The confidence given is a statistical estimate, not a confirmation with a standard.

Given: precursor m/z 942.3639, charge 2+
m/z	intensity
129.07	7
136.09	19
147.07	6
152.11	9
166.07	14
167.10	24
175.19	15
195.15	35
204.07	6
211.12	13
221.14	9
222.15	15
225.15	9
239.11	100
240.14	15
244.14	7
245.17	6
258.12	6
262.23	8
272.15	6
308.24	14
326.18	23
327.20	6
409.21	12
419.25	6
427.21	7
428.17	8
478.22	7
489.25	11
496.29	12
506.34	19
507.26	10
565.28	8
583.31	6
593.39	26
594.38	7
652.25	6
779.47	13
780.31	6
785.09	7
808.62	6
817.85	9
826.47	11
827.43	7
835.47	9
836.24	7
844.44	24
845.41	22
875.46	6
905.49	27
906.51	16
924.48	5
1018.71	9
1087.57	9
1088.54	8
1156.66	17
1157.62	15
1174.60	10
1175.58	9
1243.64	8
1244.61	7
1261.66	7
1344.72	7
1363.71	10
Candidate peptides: {"THSTS[Phospho]SSIGS[Phospho]GESPFSR": "40%", "THSTSS[Phospho]SIGS[Phospho]GESPFSR": "25%", "THSTSSS[Phospho]IGS[Phospho]GESPFSR": "15%", "THSTS[Phospho]SS[Phospho]IGSGESPFSR": "5%"}
The doubt is over which residue is modified.
Neutral mass: 1882.713 Da
What each peak is (top candidate):
175.19  y1
262.23  y2
506.34  y4
593.39  y5
779.47  y7
239.11  b2
326.18  b3
427.21  b4
244.14  y2-H2O
489.25  y4-NH3
905.49  y9-H3PO4
221.14  b2-H2O
222.15  b2-NH3
308.24  b3-H2O
496.29  b5-H3PO4
583.31  b6-H3PO4
211.12  a2
409.21  b4-H2O or y3
780.31  y7 iso1
906.51  y9-H3PO4 iso1

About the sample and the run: Sampled organism(s): Mus musculus. Acquired on Orbitrap Fusion Lumos. Low-resolution MS/MS; allow 0.5 m/z on fragment masses.